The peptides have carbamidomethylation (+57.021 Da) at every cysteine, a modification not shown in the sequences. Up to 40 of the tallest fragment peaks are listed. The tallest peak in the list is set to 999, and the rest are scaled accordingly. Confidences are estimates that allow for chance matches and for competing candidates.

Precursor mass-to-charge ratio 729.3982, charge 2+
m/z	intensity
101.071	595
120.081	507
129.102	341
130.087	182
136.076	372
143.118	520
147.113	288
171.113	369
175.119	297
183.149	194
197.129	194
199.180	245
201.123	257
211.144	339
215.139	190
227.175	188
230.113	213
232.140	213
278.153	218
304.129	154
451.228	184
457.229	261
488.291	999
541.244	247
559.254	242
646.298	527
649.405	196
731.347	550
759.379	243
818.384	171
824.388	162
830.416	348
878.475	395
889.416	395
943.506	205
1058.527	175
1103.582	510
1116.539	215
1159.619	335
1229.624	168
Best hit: GLQPSCTIIPLMK, probability 90%
Modifications: only the fixed ones
Monoisotopic mass: 1456.7782 Da
Bonds covered: 5 of 12
Residues whose order the peaks leave open: G1-L2, P4-I9, P10-L11
Marked peaks: 101.07 is immonium Q, 129.10 is y1-H2O, 130.09 is y1-NH3, 143.12 is a2, 147.11 is y1, 171.11 is b2, 278.15 is y2, 488.29 is y4, 559.25 is int(PSCTI), 1159.62 is y10

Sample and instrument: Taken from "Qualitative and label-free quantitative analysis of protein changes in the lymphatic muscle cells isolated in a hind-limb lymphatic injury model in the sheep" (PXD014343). Derived from Ovis aries. The sample: material: primary lymphatic muscle cells (cultured); medium: DMEM high glucose with 10% fetal bovine serum; pooling: cells pooled from three sheep by leg of origin. Enzyme: trypsin. What were the spectra measured on? Q Exactive.